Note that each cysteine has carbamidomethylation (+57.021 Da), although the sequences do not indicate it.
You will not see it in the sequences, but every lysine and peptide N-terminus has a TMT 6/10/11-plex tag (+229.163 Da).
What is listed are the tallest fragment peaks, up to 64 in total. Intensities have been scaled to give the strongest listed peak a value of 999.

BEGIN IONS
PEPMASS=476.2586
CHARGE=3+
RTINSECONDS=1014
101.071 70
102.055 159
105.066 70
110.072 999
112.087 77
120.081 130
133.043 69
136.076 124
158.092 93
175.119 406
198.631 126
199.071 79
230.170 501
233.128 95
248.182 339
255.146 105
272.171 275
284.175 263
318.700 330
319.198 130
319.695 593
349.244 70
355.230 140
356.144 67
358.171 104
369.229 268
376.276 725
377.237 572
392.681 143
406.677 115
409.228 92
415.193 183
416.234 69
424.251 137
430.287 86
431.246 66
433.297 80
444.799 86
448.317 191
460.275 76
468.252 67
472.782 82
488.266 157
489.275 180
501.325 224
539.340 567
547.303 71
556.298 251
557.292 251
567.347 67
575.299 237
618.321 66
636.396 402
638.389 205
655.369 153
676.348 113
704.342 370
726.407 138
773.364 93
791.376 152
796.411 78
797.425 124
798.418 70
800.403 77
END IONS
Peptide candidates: {"NSGSESPYK": 0.99}
Molecular formula: C56[13C]8H101N13[15N]2O21; Monoisotopic mass: 1425.7506 Da; Explained intensity: 35%; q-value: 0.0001; From protein: S-phase cyclin A-associated protein in the ER (Scaper, A0ABK0M1U7); Location: 887-895; Order not fixed by the main ion series: N1-S2
Annotated peaks: 376.276 [y(1)], 539.340 [y(2)], 230.170 [cleaved tag], 636.396 [y(3)], 704.342 [b(5)], 318.700 [y(3)^2+], 557.292 [b(4)-18], 575.299 [b(4)], 102.055 [Imm-E], 488.266 [b(3)], 791.376 [b(6)], 136.076 [Imm-Y], 676.348 [a(5)], 773.364 [b(6)-18], 460.275 [a(3)], 547.303 [a(4)], 431.246 [b(2)]

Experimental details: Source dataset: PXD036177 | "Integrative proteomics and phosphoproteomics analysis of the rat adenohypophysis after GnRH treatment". The sample was sourced from Rattus norvegicus. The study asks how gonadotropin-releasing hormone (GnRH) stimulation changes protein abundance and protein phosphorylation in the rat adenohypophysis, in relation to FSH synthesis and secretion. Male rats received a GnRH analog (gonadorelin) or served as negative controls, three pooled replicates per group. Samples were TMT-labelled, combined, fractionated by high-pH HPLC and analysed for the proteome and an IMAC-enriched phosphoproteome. Experimental condition: material: adenohypophysis; multiplexed conditions: negative control and GnRH (gonadorelin) treated. Protein digestion was performed with trypsin. The measurements used Q Exactive HF as the mass spectrometer and HCD for fragmentation.